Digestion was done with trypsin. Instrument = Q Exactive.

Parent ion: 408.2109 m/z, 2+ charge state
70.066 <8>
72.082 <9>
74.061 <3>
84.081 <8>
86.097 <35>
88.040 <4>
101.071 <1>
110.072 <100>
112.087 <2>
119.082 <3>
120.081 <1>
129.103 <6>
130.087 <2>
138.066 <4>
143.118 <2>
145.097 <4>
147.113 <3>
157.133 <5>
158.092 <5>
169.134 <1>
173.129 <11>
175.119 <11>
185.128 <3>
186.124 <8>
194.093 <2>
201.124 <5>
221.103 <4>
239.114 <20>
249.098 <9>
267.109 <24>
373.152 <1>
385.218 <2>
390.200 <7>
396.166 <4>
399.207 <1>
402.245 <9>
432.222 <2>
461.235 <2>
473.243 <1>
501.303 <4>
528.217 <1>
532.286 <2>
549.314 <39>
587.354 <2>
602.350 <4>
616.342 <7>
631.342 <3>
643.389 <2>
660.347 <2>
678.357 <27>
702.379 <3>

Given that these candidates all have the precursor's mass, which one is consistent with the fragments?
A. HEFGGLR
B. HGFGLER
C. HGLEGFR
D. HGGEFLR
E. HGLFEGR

Answer A: HEFGGLR. The b and y ions that match come to 6 for A, 2 for B, 2 for C, 3 for D and 2 for E.

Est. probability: 99%
Peak labels: 175.119 y1+, 402.245 y4+, 549.314 y5+, 678.357 y6+, 267.109 b2+, 528.217 b5+, 158.092 y1-NH3+, 385.218 y4-NH3+, 532.286 y5-NH3+, 660.347 y6-H2O+, 249.098 b2-H2O+, 396.166 b3-H2O+, 239.114 a2+, 399.207 parent-H2O++, 86.097 L/I immonium, 110.072 H immonium, 112.087 R-NH3 immonium, 120.081 F immonium